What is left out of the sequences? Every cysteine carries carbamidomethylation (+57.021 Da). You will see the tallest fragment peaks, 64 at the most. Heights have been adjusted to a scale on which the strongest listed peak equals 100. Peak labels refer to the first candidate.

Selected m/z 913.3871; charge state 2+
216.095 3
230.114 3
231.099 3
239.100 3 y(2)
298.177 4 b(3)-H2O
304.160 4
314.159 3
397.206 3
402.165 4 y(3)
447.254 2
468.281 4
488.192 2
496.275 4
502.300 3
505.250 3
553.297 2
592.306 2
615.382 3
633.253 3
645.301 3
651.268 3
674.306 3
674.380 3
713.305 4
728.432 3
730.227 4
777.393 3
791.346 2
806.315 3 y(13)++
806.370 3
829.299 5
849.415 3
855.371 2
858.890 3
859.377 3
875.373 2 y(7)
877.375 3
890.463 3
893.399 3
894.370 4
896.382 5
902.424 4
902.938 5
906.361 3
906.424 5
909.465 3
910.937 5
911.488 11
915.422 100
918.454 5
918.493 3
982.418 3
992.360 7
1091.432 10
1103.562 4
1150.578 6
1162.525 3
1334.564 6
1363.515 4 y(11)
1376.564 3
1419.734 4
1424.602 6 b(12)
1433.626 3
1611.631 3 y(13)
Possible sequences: {"LTTFEDDEKESEYGY": 0.85}
PTMs: none; Mass error: +1.0 ppm; Matched intensity: 9%; Bond coverage: 5 of 14; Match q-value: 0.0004; From protein: V-type proton ATPase catalytic subunit A (VHA-A, O23654); Position in protein: 9-23; Organism: Arabidopsis thaliana; Precursor neutral mass: 1824.760 Da; Stretches of unproven order: L1-T2, T3-F4, E5-E8, K9-E12, G14-Y15

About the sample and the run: Derived from Arabidopsis thaliana. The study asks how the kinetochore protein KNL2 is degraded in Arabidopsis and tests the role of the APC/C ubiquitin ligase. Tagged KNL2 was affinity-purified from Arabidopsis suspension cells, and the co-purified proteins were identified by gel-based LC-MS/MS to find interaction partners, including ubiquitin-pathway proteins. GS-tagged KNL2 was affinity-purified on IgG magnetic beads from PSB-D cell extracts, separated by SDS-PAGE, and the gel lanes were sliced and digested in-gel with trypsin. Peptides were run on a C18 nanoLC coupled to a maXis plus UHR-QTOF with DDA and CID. Sample conditions: extract: IgG bead affinity purification, in-gel tryptic digest. Enzyme: trypsin. Data were collected on maXis.